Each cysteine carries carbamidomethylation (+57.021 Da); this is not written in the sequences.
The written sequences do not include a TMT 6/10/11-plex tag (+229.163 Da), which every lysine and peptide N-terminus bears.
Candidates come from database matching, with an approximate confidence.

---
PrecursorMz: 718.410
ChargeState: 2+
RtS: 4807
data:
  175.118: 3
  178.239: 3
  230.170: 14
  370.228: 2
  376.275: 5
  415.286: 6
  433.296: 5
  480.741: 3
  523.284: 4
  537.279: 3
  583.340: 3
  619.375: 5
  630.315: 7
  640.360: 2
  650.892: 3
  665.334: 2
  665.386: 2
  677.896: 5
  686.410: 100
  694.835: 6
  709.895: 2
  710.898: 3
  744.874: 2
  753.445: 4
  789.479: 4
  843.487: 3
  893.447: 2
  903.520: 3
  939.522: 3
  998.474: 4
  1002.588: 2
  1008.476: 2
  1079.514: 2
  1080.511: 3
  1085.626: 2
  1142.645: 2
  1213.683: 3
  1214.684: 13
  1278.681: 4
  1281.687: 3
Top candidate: GM(+15.99)VNGLWGK
Conf.: 90%
Alternative assignments: n/a
Modifications: oxidation on M2
Intensity explained: 68%
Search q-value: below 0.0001
Protein's organism: Felis catus
Measured neutral mass: 1434.805 Da
Order taken from the database: G1-M2, G5-L6
Peaks accounted for: 230.170 = intact tag | 370.228 = b2-CH4SO | 376.275 = y1 | 415.286 = y2-H2O | 433.296 = y2 | 583.340 = b4-CH4SO | 619.375 = y3 | 630.315 = b4-NH3 | 640.360 = b5-CH4SO | 686.410 = prec-CH4SO²⁺ | 709.895 = prec-NH3²⁺ | 753.445 = b6-CH4SO | 789.479 = y5 | 903.520 = y6 | 939.522 = b7-CH4SO | 1002.588 = y7 | 1085.626 = y8-CH4SO

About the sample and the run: Sample: Felis catus. Experimental condition: material: kidney cortex. Digestion enzyme: trypsin. For these measurements the instrument was Orbitrap Fusion Lumos.